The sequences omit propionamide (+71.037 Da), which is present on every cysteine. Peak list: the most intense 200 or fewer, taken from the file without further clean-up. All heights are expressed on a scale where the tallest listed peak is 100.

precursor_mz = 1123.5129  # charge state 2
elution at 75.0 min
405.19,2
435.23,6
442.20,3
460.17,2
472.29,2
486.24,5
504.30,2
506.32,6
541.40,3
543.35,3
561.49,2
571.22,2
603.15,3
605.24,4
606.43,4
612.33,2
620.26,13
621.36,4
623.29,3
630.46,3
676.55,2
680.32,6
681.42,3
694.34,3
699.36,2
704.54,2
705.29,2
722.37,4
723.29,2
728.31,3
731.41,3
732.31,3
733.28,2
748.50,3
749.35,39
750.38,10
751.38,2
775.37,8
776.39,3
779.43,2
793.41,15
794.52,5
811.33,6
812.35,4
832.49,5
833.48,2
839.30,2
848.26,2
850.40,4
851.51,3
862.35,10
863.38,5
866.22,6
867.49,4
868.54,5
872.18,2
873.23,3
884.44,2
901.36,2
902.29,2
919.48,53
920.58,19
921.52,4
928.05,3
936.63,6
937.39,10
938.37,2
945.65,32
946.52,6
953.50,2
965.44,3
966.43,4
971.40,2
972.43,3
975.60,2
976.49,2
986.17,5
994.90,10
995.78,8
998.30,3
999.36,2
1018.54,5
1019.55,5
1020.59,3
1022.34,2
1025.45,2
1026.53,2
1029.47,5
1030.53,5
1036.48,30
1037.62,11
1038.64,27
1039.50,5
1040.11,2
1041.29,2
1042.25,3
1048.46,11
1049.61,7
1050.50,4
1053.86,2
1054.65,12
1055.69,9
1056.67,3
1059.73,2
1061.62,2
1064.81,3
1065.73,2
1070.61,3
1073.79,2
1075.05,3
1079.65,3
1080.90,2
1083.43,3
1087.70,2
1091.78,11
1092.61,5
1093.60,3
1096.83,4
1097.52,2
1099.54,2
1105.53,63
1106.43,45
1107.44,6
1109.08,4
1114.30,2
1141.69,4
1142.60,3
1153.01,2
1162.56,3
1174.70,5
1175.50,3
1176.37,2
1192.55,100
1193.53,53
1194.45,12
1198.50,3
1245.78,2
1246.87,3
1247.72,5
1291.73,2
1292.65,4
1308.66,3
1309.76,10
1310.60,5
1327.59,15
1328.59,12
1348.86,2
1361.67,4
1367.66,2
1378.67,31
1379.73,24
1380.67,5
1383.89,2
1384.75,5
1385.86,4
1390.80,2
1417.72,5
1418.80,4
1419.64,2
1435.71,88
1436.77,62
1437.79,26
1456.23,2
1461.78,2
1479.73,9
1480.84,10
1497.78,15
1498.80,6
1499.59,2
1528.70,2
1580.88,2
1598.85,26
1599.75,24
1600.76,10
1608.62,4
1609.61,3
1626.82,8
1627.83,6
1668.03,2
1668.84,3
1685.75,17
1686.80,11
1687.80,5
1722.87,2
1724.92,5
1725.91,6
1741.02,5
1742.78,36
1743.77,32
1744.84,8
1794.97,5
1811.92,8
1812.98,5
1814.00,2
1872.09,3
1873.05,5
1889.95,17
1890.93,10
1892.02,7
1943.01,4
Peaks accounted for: 435.23 is y3, 506.32 is y4, 620.26 is y5, 749.35 is y6, 862.35 is y7, 919.48 is y8, 1048.46 is y9, 1105.53 is y10, 1192.55 is y11, 1378.67 is y12, 1435.71 is y13, 1598.85 is y14, 1685.75 is y15, 1742.78 is y16, 1889.95 is y17, 945.65 is y17^2, 994.90 is y18^2, 1038.64 is y19^2, 504.30 is b5, 868.54 is b9, 1054.65 is b10, 1198.50 is b12, 1327.59 is b13, 1384.75 is b14, 1497.78 is b15, 1626.82 is b16, 1811.92 is b18, 1030.53 is y9-H2O, 1417.72 is y13-H2O, 486.24 is b5-H2O, 543.35 is b6-H2O, 630.46 is b7-H2O, 793.41 is b8-H2O, 850.40 is b9-H2O, 1036.48 is b10-H2O, 1309.76 is b13-H2O, 1479.73 is b15-H2O, 621.36 is y5 M+1, 750.38 is y6 M+1, 794.52 is b8-H2O M+1, 851.51 is b9-H2O M+1, 863.38 is y7 M+1, 920.58 is y8 M+1, 1037.62 is b10-H2O M+1, 1049.61 is y9 M+1, 1055.69 is b10 M+1, 1106.43 is y10 M+1, 1193.53 is y11 M+1, 1310.60 is b13-H2O M+1, 1328.59 is b13 M+1, 1379.73 is y12 M+1, 1385.86 is b14 M+1, 1418.80 is y13-H2O M+1, 1436.77 is y13 M+1, 1498.80 is b15 M+1, 1599.75 is y14 M+1, 1627.83 is b16 M+1, 1686.80 is y15 M+1, 1743.77 is y16 M+1, 1812.98 is b18 M+1, 1890.93 is y17 M+1
Suggested sequence: VASVFGSYGWSGEGIENAMER, 0.99
Modifications: none
Precursor mass error: +0.1 ppm
Backbone bonds with an ion: 17 of 20
Protein: Oxidoreductase (CD630_16230, Q186H7)
Protein's organism: Clostridioides difficile
Order not fixed by the main ion series: V1-A2, M19-R21

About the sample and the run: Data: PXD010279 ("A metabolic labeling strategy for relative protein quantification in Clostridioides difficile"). Organism: Clostridioides difficile 630. The study establishes 15N metabolic labeling for relative protein quantification in Clostridioides difficile 630Δerm. Cytosolic proteomes of cells grown in complex medium (BHI) and two minimal media (CDMM, CDCM), harvested in late exponential and early stationary phase in biological triplicates, were spiked with a 15N-labelled heavy standard and compared with label-free quantification (NSAF, LFQ). The sample: strain: 630Δerm; material: cells; extract: cytosolic protein fraction; medium: brain heart infusion (BHI) complex medium; time: late exponential phase; internal standard: 15N-labelled cells grown on 15N-CDCM. Cleaved with trypsin. The peptide ions were fragmented by CID; the mass spectrometer was LTQ Orbitrap Velos. Fragment tolerance: 0.5 m/z.